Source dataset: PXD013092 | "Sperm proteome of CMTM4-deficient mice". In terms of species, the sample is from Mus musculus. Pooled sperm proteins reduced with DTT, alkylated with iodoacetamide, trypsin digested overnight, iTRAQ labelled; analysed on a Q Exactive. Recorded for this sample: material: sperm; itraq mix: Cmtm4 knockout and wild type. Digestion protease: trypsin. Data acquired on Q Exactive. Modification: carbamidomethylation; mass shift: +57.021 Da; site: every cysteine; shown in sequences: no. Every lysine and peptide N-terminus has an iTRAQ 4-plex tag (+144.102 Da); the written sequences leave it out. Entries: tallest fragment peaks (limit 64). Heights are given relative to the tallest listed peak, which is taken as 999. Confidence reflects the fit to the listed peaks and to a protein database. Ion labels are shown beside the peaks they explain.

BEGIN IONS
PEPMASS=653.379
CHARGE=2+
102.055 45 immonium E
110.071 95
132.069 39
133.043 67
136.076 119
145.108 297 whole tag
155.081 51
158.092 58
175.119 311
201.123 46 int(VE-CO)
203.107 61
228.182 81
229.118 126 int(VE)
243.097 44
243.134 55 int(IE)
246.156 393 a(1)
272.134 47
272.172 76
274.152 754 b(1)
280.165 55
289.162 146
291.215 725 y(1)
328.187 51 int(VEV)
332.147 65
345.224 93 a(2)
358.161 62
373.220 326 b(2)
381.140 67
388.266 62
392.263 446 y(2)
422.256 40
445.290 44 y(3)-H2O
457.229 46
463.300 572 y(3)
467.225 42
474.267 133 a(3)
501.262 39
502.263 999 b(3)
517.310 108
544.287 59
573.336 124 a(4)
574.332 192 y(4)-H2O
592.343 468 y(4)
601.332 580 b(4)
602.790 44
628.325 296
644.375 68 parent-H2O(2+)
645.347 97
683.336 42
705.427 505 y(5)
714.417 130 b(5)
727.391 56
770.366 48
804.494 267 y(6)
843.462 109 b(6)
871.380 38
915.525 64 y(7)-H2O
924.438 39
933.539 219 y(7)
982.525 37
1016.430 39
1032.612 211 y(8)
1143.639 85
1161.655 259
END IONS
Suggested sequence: EVEVIEATK - almost certain, 99%
Modifications: only the fixed ones | Theoretical neutral mass: 1304.7431 Da | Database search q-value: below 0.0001 | Measured neutral mass: 1304.743 Da | Residues whose order the peaks leave open: none